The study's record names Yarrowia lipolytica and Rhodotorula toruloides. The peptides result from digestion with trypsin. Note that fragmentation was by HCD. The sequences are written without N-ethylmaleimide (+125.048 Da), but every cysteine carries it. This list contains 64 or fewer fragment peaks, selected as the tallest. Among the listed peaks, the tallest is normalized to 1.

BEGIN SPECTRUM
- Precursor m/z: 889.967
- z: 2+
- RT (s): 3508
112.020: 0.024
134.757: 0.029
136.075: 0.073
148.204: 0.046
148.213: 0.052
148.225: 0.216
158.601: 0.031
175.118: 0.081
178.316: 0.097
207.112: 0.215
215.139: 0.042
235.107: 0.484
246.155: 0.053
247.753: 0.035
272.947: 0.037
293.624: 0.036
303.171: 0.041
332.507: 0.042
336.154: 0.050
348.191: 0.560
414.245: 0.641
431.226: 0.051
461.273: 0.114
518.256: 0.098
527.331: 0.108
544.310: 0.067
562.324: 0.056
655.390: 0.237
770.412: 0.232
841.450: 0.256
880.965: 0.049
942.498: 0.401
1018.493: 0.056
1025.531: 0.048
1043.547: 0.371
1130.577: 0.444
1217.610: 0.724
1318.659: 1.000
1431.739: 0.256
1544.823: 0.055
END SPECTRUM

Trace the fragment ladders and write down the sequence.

A precursor at m/z 889.967 with charge 2+ means a neutral mass of 1777.919 Da.

y fragments, read from the C-terminus, starting with one water and one proton (19.018):
y1 175.118: +156.100 = R
y2 246.155: +71.037 = A
y4 414.245: +168.090 = maybe A + P; order not shown
y5 527.331: +113.086 = L/I
y6 655.390: +128.059 = Q
y7 770.412: +115.022 = D
y8 841.450: +71.038 = A
y9 942.498: +101.048 = T
y10 1043.547: +101.049 = T
y11 1130.577: +87.030 = S
y12 1217.610: +87.033 = S
y13 1318.659: +101.049 = T
y14 1431.739: +113.080 = L/I
y15 1544.823: +113.084 = L/I
Delta (MH+ - last y): 234.10 = maybe A + Y, or F + S, or H + P; order not shown

The b ions, taken from the N-terminus, build up from a proton (1.007):
b2 235.107: +234.100 = maybe A + Y, or F + S, or H + P; order not shown
b3 348.191: +113.084 = L/I
b4 461.273: +113.082 = L/I
b5 562.324: +101.051 = T

Reading, N- to C-terminus: <234.100>LLTSSTTADQL<168.090>AR (unresolved stretches are given as masses). Leu and Ile weigh the same, so both are written L.

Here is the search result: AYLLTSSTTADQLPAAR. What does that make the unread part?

- AY: calculated 234.100, observed 234.100
- PA: calculated 168.090, observed 168.090
Peptide mass: 1777.921 Da (calculated).

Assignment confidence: 0.99
Peak annotations: immonium Y 136.08; y1 175.12; a2 207.11; int(LT) 215.14; b2 235.11; y2 246.16; b3 348.19; y4 414.25; b4 461.27; y5 527.33; b5-H2O 544.31; b5 562.32; y6 655.39; y7 770.41; y8 841.45; precursor-H2O(2+) 880.97; y9 942.50; y10-H2O 1025.53; y10 1043.55; y11 1130.58; y12 1217.61; y13 1318.66; y14 1431.74; y15 1544.82